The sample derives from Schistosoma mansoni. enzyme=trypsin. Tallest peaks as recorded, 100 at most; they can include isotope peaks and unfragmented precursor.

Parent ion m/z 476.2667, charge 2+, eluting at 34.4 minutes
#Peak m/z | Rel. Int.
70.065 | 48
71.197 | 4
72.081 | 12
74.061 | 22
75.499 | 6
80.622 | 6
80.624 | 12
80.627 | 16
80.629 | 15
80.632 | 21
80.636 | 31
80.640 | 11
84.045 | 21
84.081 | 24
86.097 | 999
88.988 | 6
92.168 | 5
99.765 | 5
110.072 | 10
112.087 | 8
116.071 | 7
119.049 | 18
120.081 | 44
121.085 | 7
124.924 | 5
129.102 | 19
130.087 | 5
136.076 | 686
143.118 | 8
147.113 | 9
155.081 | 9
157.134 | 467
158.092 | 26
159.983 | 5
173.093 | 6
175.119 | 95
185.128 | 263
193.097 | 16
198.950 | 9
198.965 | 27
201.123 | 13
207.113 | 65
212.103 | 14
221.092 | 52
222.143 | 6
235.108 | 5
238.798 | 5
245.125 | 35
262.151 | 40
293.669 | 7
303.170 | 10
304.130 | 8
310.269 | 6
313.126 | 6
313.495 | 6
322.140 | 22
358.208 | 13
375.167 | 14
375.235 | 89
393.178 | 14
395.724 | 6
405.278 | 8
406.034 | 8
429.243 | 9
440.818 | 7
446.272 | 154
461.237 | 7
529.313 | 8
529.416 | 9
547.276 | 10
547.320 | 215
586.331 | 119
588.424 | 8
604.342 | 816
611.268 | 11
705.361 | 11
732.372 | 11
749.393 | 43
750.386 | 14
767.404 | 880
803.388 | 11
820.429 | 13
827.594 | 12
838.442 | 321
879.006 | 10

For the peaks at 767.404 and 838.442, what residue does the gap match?
That is a gap of 71.038, so it matches alanine (A) (residue mass 71.037).

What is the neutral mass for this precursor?
(m/z − 1.00728) × 2 = 950.519 Da.

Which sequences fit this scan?
#1 LAYGTALSR (confidence 0.99)

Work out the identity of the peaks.
74.061: imm(T), 86.097: imm(L/I), 112.087: imm(R-NH3), 136.076: imm(Y), 155.081: internal-TA-H2O, 157.134: a2, 158.092: y1-NH3, 173.093: internal-TA, 175.119: y1, 185.128: b2, 193.097: internal-YG-CO, 201.123: internal-LS, 207.113: internal-AY-CO, 221.092: internal-YG, 235.108: internal-AY, 245.125: y2-NH3, 262.151: y2, 293.669: y6-H2O(2+), 304.130: internal-YGT-H2O, 322.140: internal-YGT, 358.208: y3-NH3, 375.235: y3, 393.178: internal-AYGT, 429.243: y4-NH3, 446.272: y4, 529.313: y5-H2O, 547.320: y5, 586.331: y6-H2O, 604.342: y6, 749.393: y7-H2O, 750.386: y7-NH3, 767.404: y7, 820.429: y8-H2O, 838.442: y8

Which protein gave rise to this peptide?
transketolase (A0A5K4F1T0), residues 317 to 325; it is shared, with other genes numbering 1.

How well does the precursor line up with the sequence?
Since the calculated m/z is 476.2665, the error works out to +0.3 ppm.

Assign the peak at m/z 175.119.
At m/z 175.119 the ion is y1, which denotes the last residue (R), charge 1+.